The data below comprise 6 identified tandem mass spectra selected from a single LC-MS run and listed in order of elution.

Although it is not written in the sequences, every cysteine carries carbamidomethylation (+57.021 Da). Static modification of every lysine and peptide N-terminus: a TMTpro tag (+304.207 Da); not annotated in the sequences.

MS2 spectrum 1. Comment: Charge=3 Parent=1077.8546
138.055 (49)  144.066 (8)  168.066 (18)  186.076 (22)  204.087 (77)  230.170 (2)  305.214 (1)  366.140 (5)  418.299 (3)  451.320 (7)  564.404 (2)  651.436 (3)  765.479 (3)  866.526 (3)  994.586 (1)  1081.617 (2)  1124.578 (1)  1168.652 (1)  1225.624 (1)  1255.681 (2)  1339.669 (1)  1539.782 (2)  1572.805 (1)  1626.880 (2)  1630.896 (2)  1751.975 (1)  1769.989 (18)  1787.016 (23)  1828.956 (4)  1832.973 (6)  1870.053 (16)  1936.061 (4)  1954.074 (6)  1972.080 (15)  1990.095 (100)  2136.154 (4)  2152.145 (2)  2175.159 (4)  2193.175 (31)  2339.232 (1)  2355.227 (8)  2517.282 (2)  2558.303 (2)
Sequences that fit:
#1 LN[Glycan:HexNAc4Hex3Fuc1]SSSQTNSLK (strong)
Modifications: an N-glycan of composition HexNAc4Hex3Fuc1 on N2; Precursor mass error: -0.0 ppm; Backbone bonds with an ion: 10 of 10; Organism: Rattus norvegicus; Neutral mass: 3230.542 Da
Annotation: y1 451.320, y2 564.404, y3 651.436, y4 765.479, y5 866.526, y6 994.586, y7 1081.617, y8 1168.652, y9 1255.681, b1 418.299, oxonium HexNAc fragment 138.055, oxonium HexNAc fragment 144.066, oxonium HexNAc-2H2O 168.066, oxonium HexNAc-H2O 186.076, oxonium HexNAc 204.087, oxonium HexHexNAc 366.140, Y0 1787.016, Y1 1990.095, Y1+Fuc 2136.154, Y2 2193.175, Y2+Fuc 2339.232, Y3 2355.227, Y4 2517.282, tag ion 305.214

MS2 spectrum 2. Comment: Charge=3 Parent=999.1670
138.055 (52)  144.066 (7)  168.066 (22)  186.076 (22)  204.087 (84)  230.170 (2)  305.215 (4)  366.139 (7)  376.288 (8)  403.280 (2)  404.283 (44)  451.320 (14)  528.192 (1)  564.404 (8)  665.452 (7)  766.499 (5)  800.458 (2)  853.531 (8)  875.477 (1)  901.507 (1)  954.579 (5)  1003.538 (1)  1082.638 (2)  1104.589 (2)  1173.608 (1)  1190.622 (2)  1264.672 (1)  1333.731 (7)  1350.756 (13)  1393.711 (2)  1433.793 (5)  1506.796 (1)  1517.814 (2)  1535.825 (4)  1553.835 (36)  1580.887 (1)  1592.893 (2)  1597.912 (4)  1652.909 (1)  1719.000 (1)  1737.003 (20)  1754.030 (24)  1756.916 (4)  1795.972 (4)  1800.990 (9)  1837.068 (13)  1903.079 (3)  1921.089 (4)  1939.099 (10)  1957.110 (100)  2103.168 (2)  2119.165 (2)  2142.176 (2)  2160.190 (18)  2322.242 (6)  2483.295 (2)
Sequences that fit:
#1 VPGN[Glycan:HexNAc3Hex3Fuc1]QTSTTLK (strong)
Modifications: an N-glycan of composition HexNAc3Hex3Fuc1 on N4; Precursor mass error: +0.5 ppm; Backbone bonds with an ion: 8 of 10; Neutral mass: 2994.479 Da
Annotation: y1 451.320, y2 564.404, y3 665.452, y4 766.499, y5 853.531, y6 954.579, y7 1082.638, y10 1350.756, b1 404.283, b5 800.458, b6 901.507, y10-NH3 1333.731, b9-NH3 1173.608, a1 376.288, oxonium HexNAc fragment 138.055, oxonium HexNAc fragment 144.066, oxonium HexNAc-2H2O 168.066, oxonium HexNAc-H2O 186.076, oxonium HexNAc 204.087, oxonium HexHexNAc 366.139, oxonium Hex2HexNAc 528.192, Y0 1754.030, Y1 1957.110, Y1+Fuc 2103.168, Y2 2160.190, Y3 2322.242, tag ion 305.215

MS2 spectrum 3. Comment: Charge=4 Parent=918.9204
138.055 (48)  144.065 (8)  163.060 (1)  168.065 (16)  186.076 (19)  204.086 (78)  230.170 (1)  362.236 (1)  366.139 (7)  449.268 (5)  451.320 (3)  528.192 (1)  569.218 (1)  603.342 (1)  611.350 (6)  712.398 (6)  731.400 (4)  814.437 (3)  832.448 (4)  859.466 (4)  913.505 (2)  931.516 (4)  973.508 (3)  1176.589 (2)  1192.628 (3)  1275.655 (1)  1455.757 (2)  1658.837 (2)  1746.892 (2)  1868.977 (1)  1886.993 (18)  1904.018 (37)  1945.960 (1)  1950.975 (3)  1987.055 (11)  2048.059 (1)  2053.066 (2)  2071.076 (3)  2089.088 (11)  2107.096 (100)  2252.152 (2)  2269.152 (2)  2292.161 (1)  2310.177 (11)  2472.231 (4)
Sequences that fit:
#1 GSPGQTVNFTCK with an N-glycan of about 1769 Da, composition not settled (strong)
Neutral mass: 3671.652 Da
Annotation: y1 451.320, y2 611.350, y3 712.398, y4 859.466, y5 973.508, y10 1455.757, b1 362.236, b2 449.268, b4 603.342, b5 731.400, b6 832.448, b7 931.516, b9 1192.628, b6-H2O 814.437, b7-H2O 913.505, b10-H2O 1275.655, oxonium HexNAc fragment 138.055, oxonium HexNAc fragment 144.065, oxonium HexNAc-2H2O 168.065, oxonium HexNAc-H2O 186.076, oxonium HexNAc 204.086, oxonium HexHexNAc 366.139, oxonium Hex2HexNAc 528.192, Y0 1904.018, Y1 2107.096, Y2 2310.177, Y3 2472.231

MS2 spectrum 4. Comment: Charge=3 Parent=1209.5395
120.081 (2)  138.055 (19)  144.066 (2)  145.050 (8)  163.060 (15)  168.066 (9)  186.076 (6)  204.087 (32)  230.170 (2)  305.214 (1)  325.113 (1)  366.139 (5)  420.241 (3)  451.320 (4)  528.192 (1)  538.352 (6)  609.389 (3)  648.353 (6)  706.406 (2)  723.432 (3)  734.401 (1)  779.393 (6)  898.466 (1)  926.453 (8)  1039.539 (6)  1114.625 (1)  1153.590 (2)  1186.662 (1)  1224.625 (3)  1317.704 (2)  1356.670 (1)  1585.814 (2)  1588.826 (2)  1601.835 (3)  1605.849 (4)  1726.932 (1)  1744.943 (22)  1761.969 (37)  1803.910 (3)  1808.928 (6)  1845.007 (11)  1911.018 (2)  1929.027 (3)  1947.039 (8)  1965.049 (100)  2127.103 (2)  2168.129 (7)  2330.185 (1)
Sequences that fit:
#1 DLDMFIN[Glycan:HexNAc2Hex9]ASK (strong)
Modifications: an N-glycan of composition HexNAc2Hex9 on N7; Precursor mass error: -0.1 ppm; Backbone bonds with an ion: 8 of 9; Organism: Rattus norvegicus; Neutral mass: 3625.597 Da
Annotation: y1 451.320, y2 538.352, y3 609.389, y4 723.432, y7 1114.625, b1 420.241, b3 648.353, b4 779.393, b5 926.453, b6 1039.539, b7 1153.590, b8 1224.625, y4-NH3 706.406, a5 898.466, oxonium HexNAc fragment 138.055, oxonium HexNAc fragment 144.066, oxonium HexNAc-2H2O 168.066, oxonium HexNAc-H2O 186.076, oxonium HexNAc 204.087, oxonium HexHexNAc 366.139, oxonium Hex2HexNAc 528.192, Y0 1761.969, Y1 1965.049, Y2 2168.129, Y3 2330.185, imm. F 120.081, tag ion 305.214

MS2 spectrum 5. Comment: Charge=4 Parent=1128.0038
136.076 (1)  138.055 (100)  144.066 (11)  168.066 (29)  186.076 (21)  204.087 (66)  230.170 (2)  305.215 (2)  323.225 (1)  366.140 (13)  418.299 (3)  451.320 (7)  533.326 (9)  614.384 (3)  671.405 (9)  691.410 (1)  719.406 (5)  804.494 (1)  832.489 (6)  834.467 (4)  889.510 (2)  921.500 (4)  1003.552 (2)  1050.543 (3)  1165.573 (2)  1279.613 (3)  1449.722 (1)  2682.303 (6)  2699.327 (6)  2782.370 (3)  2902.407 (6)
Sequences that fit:
#1 LDWLGNCSGLNDESYGYK with an N-glycan of about 1810 Da, composition not settled (strong)
Neutral mass: 4507.986 Da
Annotation: y1 451.320, y2 614.384, y3 671.405, y4 834.467, y5 921.500, y6 1050.543, y7 1165.573, y8 1279.613, y10 1449.722, b1 418.299, b2 533.326, b3 719.406, b4 832.489, b5 889.510, b6 1003.552, a3 691.410, a4 804.494, oxonium HexNAc fragment 138.055, oxonium HexNAc fragment 144.066, oxonium HexNAc-2H2O 168.066, oxonium HexNAc-H2O 186.076, oxonium HexNAc 204.087, oxonium HexHexNAc 366.140, Y0 2699.327, Y1 2902.407, imm. Y 136.076, tag ion 305.215

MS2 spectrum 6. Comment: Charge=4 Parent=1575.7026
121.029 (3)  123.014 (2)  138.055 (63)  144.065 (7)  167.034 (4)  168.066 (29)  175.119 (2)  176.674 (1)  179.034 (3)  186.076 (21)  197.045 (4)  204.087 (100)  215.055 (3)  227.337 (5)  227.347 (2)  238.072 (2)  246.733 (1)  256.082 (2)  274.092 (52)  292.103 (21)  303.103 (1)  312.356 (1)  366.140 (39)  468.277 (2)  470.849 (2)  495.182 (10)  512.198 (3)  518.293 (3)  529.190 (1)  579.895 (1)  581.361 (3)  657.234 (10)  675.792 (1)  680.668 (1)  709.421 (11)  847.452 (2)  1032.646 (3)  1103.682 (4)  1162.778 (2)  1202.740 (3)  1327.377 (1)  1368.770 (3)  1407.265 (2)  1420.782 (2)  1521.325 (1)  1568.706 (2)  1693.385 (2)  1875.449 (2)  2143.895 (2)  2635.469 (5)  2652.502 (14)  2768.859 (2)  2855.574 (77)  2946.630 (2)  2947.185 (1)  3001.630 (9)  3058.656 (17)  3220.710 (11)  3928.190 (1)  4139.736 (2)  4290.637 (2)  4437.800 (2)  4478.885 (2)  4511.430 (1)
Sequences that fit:
#1 YLQPLLAVQFTNLTLDTEIR plus an N-glycan near 3647 Da; its composition is open (strong)
Neutral mass: 6298.781 Da
Annotation: y1 175.119, y4 518.293, y7 847.452, b1 468.277, b2 581.361, b3 709.421, b6 1032.646, b7 1103.682, b8 1202.740, oxonium HexNAc fragment 138.055, oxonium HexNAc fragment 144.065, oxonium HexNAc-2H2O 168.066, oxonium HexNAc-H2O 186.076, oxonium HexNAc 204.087, oxonium NeuAc-H2O 274.092, oxonium NeuAc 292.103, oxonium HexHexNAc 366.140, oxonium HexHexNAcFuc 512.198, oxonium HexHexNAcNeuAc 657.234, Y0 2652.502, Y1 2855.574, Y1+Fuc 3001.630, Y2 3058.656, Y3 3220.710

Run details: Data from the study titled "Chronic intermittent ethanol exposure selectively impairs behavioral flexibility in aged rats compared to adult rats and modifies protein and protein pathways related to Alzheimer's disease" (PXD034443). Taxon: Rattus norvegicus. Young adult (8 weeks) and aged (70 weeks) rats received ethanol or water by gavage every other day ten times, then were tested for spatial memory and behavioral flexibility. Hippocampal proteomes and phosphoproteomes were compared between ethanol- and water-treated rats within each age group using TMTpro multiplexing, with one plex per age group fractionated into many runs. Sample conditions: material: hippocampus; time: young adult (8 weeks old at start); tmt mix: ethanol gavage and water gavage rats; fraction: 4. Protease for the digest: trypsin. The mass spectrometer used for acquisition was Q Exactive HF.